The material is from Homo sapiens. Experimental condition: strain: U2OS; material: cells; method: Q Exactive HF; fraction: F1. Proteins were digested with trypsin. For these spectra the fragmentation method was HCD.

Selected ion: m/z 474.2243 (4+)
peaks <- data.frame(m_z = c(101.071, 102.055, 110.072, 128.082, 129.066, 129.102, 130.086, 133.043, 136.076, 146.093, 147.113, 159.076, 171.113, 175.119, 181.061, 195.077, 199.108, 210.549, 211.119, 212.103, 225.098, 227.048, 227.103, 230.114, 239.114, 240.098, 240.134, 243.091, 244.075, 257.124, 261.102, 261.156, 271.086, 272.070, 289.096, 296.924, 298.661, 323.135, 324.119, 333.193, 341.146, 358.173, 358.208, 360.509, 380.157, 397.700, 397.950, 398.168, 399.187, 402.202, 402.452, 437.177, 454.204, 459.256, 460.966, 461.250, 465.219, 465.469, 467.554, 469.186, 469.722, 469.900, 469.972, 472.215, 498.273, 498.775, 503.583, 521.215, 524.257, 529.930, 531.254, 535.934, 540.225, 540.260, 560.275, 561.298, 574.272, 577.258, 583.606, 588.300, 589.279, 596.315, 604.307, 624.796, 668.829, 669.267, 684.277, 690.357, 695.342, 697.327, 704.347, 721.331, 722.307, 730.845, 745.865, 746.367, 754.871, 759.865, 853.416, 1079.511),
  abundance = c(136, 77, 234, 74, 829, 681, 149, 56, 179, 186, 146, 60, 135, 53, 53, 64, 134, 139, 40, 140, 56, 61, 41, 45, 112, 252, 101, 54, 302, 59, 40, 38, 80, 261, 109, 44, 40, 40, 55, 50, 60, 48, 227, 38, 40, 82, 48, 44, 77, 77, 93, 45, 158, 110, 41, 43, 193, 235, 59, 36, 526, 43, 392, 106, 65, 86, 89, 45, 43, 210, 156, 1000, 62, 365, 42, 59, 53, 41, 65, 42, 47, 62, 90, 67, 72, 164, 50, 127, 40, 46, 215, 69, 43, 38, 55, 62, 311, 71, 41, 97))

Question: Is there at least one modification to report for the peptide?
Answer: Yes, it carries carbamidomethylation on C2.

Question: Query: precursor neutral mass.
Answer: That works out to 1892.868 Da: (m/z − 1.00728) × 4.

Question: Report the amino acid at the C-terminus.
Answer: The residue is lysine (K).

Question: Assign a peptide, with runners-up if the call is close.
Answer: QC(+57.02)PTAEKPEQEHTPNK - 0.99

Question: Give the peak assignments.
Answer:
535.934	y14^3+
129.102	y1-H2O
469.722	p-H2O^4+
469.972	p-NH3^4+
540.260	y9^2+
754.871	y13^2+
272.070	b2-NH3
110.072	imm(H)
358.208	y3
704.347	y12^2+
669.267	b6-H2O
531.254	y9-H2O^2+
130.086	y1-NH3
147.113	y1
212.103	int(PN)
101.071	a1
171.113	int(PT-CO)
199.108	int(PT)
239.114	int(HT)
459.256	y4
289.096	b2
1079.511	y9
402.452	y14^4+ isotope
604.307	y10^2+
503.583	y13^3+
271.086	b2-H2O
102.055	imm(E)
402.202	y14^4+
399.187	b7-H2O^2+
668.829	y11^2+
540.225	b5-H2O
746.367	y13-H2O^2+ isotope
596.315	y5
133.043	imm(C(cam))
745.865	y13-H2O^2+
589.279	y15^3+
469.900	y12^3+
722.307	int(PEQEHT)
853.416	y7
227.103	int(PE)
261.102	a2
695.342	y12-H2O^2+
298.661	y5^2+
211.119	int(HT-CO)
261.156	y2
360.509	y9^3+
469.186	b4-H2O